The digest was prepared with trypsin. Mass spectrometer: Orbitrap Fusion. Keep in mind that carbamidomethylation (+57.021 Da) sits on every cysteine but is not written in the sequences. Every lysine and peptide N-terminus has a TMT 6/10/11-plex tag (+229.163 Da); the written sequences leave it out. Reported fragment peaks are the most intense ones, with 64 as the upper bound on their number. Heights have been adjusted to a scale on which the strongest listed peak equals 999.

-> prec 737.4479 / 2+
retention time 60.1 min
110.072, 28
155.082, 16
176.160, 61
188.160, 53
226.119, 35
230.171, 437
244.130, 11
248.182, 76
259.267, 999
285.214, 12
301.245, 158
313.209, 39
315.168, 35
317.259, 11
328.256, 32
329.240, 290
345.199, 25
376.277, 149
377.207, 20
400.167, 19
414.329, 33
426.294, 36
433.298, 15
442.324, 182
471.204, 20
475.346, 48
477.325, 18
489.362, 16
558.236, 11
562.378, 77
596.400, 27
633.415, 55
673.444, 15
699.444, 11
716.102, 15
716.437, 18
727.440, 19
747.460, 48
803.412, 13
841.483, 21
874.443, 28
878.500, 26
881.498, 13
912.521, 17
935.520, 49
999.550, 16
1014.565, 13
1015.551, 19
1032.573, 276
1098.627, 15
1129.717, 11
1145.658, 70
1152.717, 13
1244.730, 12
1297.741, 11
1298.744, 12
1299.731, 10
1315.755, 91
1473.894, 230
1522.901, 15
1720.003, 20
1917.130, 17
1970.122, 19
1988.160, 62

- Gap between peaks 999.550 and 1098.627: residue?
  Delta = 99.077; match: valine (V) (residue mass 99.068).

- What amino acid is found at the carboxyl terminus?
  It is lysine (K).

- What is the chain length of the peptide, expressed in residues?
  It contains 10 residues.

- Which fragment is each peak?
  376.28 = y1 | 475.35 = y2 | 562.38 = y3 | 633.42 = y4 | 747.46 = y5 | 878.50 = y6 | 935.52 = y7 | 1032.57 = y8 | 1145.66 = y9 | 329.24 = b1 | 442.32 = b2 | 596.40 = b4 | 727.44 = b5 | 841.48 = b6 | 912.52 = b7 | 999.55 = b8 | 1098.63 = b9 | 1014.57 = y8-H2O | 1015.55 = y8-NH3 | 301.25 = a1 | 414.33 = a2 | 699.44 = a5 | 1473.89 = parent | 400.17 = int. PGMN | 471.20 = int. PGMNA | 558.24 = int. PGMNAS | 230.17 = intact tag

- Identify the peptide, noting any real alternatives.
  VLPGMNASVK
Match confidence: 99%

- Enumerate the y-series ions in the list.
  y1, y2, y3, y4, y5, y6, y7, y8 and y9.

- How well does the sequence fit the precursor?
  +1.5 ppm, based on a calculated m/z of 737.4468.

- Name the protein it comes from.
  Putative efflux system component YhbJ (yhbJ, O31593), residues 209 to 218.